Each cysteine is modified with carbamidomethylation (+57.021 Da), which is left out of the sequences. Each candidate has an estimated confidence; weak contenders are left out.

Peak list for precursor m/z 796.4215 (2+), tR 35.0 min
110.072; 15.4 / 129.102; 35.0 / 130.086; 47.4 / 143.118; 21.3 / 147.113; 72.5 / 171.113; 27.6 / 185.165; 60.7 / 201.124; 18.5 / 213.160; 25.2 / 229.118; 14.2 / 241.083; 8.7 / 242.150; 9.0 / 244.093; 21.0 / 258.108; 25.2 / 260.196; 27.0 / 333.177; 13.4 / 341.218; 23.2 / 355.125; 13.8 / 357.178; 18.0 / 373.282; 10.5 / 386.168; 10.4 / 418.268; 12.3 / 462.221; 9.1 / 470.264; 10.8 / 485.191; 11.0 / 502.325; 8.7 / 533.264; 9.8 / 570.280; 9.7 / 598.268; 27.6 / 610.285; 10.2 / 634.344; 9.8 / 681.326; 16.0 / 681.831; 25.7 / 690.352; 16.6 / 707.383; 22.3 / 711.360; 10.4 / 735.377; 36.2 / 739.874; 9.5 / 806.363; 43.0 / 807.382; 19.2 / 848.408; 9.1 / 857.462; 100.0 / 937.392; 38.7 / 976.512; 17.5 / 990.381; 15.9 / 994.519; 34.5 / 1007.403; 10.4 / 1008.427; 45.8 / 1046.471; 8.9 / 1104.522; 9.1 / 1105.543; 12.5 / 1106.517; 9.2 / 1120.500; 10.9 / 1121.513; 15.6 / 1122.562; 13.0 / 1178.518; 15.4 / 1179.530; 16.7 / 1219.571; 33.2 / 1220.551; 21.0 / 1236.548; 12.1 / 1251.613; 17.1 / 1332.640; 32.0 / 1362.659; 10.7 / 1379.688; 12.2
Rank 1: LVQEQHPEEELIK
Assignment confidence: 0.99
Not ruled out: -
Modifications: none; Precursor mass error: +2.0 ppm; Intensity explained: 62%; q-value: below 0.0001; Species: Oryctolagus cuniculus; Order not fixed by the main ion series: P7-E9
Explained peaks: y1 at 147.113; y2 at 260.196; y3 at 373.282; y4 at 502.325; y7 at 857.462; y8 at 994.519; y9 at 1122.562; y10 at 1251.613; y11 at 1379.688; y11++ at 690.352; y12++ at 739.874; b2 at 213.160; b3 at 341.218; b4 at 470.264; b6 at 735.377; b10 at 1219.571; b10++ at 610.285; b11 at 1332.640; y1-H2O at 129.102; y1-NH3 at 130.086; y8-H2O at 976.512; y9-NH3 at 1105.543; y11-NH3 at 1362.659; y11-H2O++ at 681.326; y11-NH3++ at 681.831; a2 at 185.165; a6 at 707.383; internal QE at 258.108; internal QEQ at 386.168; internal PEEE at 485.191; internal PEEEL at 598.268; internal PEEELI at 711.360; imm H at 110.072
Probable second peptide in the scan: VEQDLAMGTDAEGEK (2+, m/z 796.86): b2 at 229.118; y3 at 333.177; b3 at 357.178; y4 at 462.221; y9 at 937.392; y10 at 1008.427; y11 at 1121.513; y12 at 1236.548

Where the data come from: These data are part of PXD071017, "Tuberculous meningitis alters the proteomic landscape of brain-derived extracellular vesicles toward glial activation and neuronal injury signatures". Taxonomy: Oryctolagus cuniculus. Proteolysis was carried out with trypsin. Measured on Orbitrap Exploris 240.